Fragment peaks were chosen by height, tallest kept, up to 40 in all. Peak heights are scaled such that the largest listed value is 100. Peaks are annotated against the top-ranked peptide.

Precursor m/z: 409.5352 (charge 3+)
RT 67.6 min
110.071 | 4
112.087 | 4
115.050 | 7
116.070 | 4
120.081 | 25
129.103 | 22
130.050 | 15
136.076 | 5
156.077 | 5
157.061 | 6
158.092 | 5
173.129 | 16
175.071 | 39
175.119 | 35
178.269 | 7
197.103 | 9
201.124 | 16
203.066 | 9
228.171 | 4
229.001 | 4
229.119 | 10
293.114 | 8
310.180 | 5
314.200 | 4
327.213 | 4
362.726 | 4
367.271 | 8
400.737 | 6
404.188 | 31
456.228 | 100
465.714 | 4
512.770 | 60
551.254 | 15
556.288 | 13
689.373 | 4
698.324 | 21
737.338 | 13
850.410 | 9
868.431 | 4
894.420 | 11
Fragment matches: 112.087 is imm R-NH3 | 115.050 is internal GG | 120.081 is imm F | 158.092 is y1-NH3 | 173.129 is internal SI-CO | 175.071 is a2 | 175.119 is y1 | 201.124 is internal SI | 203.066 is b2 | 327.213 is internal IGR | 404.188 is y4 | 456.228 is y8++ | 512.770 is y9++ | 551.254 is y5 | 556.288 is y10++ | 698.324 is y6 | 894.420 is y8-NH3
Sequences that fit:
1) DSIGRFFGGDR	0.99
Elemental formula: C53H79N17O17 | Calculated mass: 1225.5840 Da | Error: -0.2 ppm | Taxon: Homo sapiens | Neutral mass: 1225.584 Da

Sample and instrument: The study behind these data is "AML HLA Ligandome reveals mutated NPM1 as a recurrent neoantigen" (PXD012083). organism=Homo sapiens. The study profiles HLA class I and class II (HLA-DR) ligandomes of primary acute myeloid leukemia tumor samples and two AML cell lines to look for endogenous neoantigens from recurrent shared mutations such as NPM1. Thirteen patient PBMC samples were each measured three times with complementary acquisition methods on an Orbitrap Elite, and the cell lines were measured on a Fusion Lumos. Sample details: clinical group: acute myeloid leukemia; extract: HLA-bound peptides (immunoprecipitation). Protease treatment was omitted before the peptides were measured. Fragmentation was done with HCD.